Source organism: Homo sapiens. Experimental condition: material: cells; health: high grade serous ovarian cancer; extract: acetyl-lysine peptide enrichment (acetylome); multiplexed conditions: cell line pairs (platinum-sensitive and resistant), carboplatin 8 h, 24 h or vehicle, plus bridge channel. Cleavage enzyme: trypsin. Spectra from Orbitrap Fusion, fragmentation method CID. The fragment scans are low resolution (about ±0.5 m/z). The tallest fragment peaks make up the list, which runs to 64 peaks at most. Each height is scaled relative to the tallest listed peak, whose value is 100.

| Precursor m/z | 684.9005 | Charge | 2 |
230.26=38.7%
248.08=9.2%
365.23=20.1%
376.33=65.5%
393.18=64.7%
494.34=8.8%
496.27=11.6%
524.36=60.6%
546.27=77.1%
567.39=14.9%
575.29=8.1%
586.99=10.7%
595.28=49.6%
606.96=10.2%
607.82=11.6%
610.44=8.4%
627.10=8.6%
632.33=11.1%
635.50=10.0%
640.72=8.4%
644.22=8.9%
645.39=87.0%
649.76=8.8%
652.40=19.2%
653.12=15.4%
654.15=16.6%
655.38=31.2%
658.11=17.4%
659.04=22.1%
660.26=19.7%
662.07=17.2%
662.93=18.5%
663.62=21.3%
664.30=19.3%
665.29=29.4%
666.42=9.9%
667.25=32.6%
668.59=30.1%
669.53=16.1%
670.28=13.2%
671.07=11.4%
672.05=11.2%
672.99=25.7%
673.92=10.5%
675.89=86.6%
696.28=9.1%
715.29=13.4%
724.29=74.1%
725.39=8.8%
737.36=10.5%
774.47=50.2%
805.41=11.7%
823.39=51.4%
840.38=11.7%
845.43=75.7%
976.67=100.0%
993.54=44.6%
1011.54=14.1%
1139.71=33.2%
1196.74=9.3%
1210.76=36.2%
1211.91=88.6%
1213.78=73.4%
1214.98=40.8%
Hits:
1. (tmt)-YMAEVK(ac)K(tmt) (high)
PTMs: a TMT 6/10/11-plex tag on the N-terminus, acetylation on K6 and a TMT 6/10/11-plex tag on K7
Formula: C57[13C]8H107N11[15N]2O16S
Error: -1.8 ppm
Bonds covered: 6 of 6
Source protein: Telomerase RNA component interacting RNase (TRIR, Q9BQ61)
Residues: 153-159
Organism: Homo sapiens
Fragment ions: a1 at 365.23 | y1 at 376.33 | b1 at 393.18 | a2 at 496.27 | b2 at 524.36 | y2 at 546.27 | a3 at 567.39 | b3 at 595.28 | y3 at 645.39 | precursor-H2O++ at 675.89 | b4 at 724.29 | b4 isotope at 725.39 | y4 at 774.47 | b5-H2O at 805.41 | b5 at 823.39 | y5 at 845.43 | y6 at 976.67 | b6 at 993.54